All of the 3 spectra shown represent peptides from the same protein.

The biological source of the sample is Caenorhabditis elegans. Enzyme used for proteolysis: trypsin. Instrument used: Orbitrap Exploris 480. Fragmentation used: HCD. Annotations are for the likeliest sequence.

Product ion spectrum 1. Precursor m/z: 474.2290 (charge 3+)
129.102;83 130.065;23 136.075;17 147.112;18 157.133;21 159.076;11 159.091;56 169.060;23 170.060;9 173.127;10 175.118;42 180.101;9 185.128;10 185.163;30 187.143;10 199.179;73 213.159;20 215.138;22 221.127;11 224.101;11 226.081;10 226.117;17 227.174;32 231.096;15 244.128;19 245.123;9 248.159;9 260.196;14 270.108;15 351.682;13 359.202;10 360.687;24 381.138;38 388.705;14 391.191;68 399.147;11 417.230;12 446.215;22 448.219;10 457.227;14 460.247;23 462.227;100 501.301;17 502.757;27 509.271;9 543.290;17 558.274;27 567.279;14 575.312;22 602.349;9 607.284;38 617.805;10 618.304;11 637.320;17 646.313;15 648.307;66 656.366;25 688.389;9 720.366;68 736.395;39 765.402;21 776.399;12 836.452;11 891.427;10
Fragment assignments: 175.118 y1 +R, 391.191 y3 +SE, 462.227 y4 +A, 648.307 y5 +W, 776.399 y6 +K, 388.705 y6^2, 891.427 y7 +D, 446.215 y7^2, 502.757 y8^2 +L, 567.279 y9^2 +E, 617.805 y10^2 +T, 646.313 y11^2 +G, 558.274 y9-18^2, 169.060 b2-18, 270.108 b3-18, 399.147 b4-18, 159.076 a2, 543.290 int(LDKW), 159.091 W immonium, 618.304 y10^2 13C
Best match: EGTELDKWASER (confidence 0.99)

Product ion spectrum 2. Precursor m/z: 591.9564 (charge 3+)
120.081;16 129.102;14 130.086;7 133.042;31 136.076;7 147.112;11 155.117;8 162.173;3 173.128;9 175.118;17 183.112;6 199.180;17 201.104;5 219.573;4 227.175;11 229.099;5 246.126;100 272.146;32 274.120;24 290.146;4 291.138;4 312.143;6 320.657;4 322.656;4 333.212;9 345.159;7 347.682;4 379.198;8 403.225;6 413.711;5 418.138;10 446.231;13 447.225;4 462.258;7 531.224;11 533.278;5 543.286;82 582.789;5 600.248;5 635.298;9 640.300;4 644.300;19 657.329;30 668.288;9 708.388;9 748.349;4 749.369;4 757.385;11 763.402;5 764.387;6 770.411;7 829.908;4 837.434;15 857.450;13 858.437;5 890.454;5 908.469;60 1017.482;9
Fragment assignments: 175.118 y1 +R, 290.146 y2 +D, 446.231 y4 +GV, 543.286 y5 +P, 272.146 y5^2, 657.329 y6 +N, 770.411 y7 +L, 857.450 y8 +S, 1017.482 y9 +C[Carbamidomethyl], 227.175 b2 +IL, 644.300 b5 +C[Carbamidomethyl]EQ, 757.385 b6 +L, 640.300 y6-17, 320.657 y6-17^2, 199.180 a2, 418.138 int(C[Carbamidomethyl]EQ), 531.224 int(LC[Carbamidomethyl]EQ), 133.042 C(cam) immonium
Best match: ILC[Carbamidomethyl]EQLC[Carbamidomethyl]SLNPGVDR (confidence 0.99)

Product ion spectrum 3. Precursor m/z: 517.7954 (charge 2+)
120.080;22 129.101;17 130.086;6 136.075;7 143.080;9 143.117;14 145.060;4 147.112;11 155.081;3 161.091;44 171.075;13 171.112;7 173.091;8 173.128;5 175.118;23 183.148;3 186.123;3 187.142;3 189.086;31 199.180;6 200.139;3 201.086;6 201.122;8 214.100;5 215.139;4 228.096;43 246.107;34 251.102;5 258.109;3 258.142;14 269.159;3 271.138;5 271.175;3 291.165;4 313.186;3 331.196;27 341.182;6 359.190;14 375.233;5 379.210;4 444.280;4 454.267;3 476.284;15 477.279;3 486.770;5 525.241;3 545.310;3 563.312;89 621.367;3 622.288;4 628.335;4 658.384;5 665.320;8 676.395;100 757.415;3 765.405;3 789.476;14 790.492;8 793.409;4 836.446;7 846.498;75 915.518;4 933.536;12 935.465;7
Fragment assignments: 175.118 y1 +R, 375.233 y3 +SL, 476.284 y4 +T, 563.312 y5 +S, 676.395 y6 +L, 789.476 y7 +L, 846.498 y8 +G, 933.536 y9 +S, 189.086 b2 +TS, 246.107 b3 +G, 359.190 b4 +L, 271.175 y2-17, 658.384 y6-18, 915.518 y9-18, 171.075 b2-18, 228.096 b3-18, 341.182 b4-18, 454.267 b5-18, 161.091 a2, 331.196 a4, 143.117 int(GL-28), 145.060 int(SG), 171.112 int(GL), 173.128 int(LS-28), 201.122 int(LS), 258.142 int(SGL)
Best match: TSGLLSTSLR (confidence 0.99)

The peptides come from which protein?
DIS3-like exonuclease 2 (disl-2, Q09568).

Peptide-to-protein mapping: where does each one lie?
EGTELDKWASER (387-398), ILCEQLCSLNPGVDR (415-429), TSGLLSTSLR (603-612).

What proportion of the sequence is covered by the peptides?
37 of the 848 residues, or 4%.